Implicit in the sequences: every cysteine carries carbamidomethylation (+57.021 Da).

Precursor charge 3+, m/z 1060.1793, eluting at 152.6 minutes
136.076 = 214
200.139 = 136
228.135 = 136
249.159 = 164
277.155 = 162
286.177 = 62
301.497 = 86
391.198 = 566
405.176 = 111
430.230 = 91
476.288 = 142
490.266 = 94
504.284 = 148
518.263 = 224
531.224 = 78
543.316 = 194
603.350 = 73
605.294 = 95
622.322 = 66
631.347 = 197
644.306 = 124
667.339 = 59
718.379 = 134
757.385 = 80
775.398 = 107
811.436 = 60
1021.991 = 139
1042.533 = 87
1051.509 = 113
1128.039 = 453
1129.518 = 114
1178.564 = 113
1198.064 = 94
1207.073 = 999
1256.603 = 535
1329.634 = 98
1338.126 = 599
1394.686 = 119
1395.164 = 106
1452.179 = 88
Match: YLNIYVGTPDVEESFNVTRPVSPHECR 90%
Mods: only the fixed ones
Intensity explained: 68%
Bond coverage: 8 of 26
Protein match: DNA-directed RNA polymerase subunit beta (POLR3B, A0A8V0Y347)
Protein positions: 71-97
Protein's organism: Gallus gallus
Neutral mass: 3177.516 Da
Ions assigned:
m/z 1021.991: y17++
m/z 1128.039: y19++
m/z 1178.564: y20++
m/z 1207.073: y21++
m/z 1256.603: y22++
m/z 1338.126: y23++
m/z 1394.686: y24++
m/z 277.155: b2
m/z 391.198: b3
m/z 504.284: b4
m/z 667.339: b5
m/z 1198.064: y21-H2O++
m/z 1329.634: y23-NH3++
m/z 249.159: a2
m/z 476.288: a4
m/z 200.139: internal-LN-CO
m/z 228.135: internal-LN
m/z 490.266: internal-NIYV
m/z 136.076: imm. Y

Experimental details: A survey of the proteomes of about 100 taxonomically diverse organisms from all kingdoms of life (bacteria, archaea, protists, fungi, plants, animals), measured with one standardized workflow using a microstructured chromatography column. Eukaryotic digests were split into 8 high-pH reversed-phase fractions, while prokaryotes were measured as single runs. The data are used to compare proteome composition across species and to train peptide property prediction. The sample: organism: Gallus gallus; fraction: high-pH fraction 7. The peptides come from proteins digested with trypsin. MS2 spectra: HCD, acquired on Q Exactive.